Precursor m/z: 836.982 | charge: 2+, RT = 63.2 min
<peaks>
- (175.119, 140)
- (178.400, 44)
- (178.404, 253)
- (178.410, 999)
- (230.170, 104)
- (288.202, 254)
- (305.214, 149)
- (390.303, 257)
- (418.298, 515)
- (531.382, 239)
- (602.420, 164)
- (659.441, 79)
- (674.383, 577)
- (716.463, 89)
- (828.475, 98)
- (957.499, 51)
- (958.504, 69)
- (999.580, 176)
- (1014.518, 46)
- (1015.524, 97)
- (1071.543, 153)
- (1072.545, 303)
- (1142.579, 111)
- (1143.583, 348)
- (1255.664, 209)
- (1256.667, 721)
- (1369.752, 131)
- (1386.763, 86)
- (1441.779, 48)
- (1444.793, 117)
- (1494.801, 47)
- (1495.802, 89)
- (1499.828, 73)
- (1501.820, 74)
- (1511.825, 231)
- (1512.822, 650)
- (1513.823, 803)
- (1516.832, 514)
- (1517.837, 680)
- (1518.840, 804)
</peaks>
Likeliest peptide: (tmtpro)-ILAGGPADLSGELR
Confidence: confident, 99%
PTMs: a TMTpro tag on the N-terminus; Elemental formula: C67[13C]7H126N18[15N]2O23; Theoretical neutral mass: 1671.9480 Da; Share of listed intensity explained: 31%; Backbone bonds with an ion: 8 of 13; Specificity: one end was not made by the enzyme; Stretches of unproven order: P6-D8, L9-E12
What each peak is: 175.119 y1, 288.202 y2, 674.383 y6, 957.499 y9, 1014.518 y10, 1071.543 y11, 1142.579 y12, 1255.664 y13, 418.298 b1, 531.382 b2, 602.420 b3, 659.441 b4, 716.463 b5, 999.580 b8, 390.303 a1, 828.475 precursor-NH3++, 305.214 whole tag

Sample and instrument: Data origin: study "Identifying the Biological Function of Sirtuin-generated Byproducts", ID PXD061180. The sample under study is from Homo sapiens. Conditions of this sample: strain: HCT116; material: cell lysate; extract: soluble fraction after 48-58 °C heat gradient; multiplexed treatments: water control, O-acetyl-ADP-ribose, ADP-ribose, nicotinamide, NAD, AMP (1 mM each). Proteins were proteolysed with trypsin. Recorded with HCD fragmentation (instrument: Orbitrap Fusion Lumos).